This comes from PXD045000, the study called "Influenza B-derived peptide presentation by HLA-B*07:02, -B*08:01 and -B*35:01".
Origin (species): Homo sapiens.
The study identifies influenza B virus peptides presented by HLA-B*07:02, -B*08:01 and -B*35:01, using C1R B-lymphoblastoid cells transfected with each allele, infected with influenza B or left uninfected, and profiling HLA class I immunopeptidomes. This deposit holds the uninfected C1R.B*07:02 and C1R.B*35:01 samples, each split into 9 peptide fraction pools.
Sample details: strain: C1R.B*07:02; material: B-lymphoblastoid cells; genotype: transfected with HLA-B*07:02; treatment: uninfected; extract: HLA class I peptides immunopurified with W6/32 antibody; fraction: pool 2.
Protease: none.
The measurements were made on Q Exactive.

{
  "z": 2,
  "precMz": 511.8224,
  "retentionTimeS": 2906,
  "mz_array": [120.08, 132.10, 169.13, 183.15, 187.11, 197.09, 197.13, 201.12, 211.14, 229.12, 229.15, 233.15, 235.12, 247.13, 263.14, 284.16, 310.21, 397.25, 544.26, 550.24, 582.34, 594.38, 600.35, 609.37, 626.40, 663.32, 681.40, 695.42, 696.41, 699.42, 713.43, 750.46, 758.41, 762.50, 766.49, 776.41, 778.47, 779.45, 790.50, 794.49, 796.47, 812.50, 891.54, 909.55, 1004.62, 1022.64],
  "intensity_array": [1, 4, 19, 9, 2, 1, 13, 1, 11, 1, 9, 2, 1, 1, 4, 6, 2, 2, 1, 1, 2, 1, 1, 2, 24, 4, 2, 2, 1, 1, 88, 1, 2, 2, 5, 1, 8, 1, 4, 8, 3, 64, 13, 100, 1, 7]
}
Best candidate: LPVSPRLQL (prob. 0.99)
Formula: C47H83N13O12; Theoretical neutral mass: 1021.6284 Da; Explained intensity: 86%; Backbone bonds with an ion: 5 of 8; Residues the ladder does not order: P5-Q8
Marked peaks:
132.10	y1 +L
626.40	y5
713.43	y6 +S
812.50	y7 +V
909.55	y8 +P
211.14	b2 +LP
310.21	b3 +V
397.25	b4 +S
891.54	b8
609.37	y5-NH3
695.42	y6-H2O
696.41	y6-NH3
794.49	y7-H2O
183.15	a2
1022.64	prec
169.13	internal-PV-CO
187.11	internal-VS
197.13	internal-PV
284.16	internal-PVS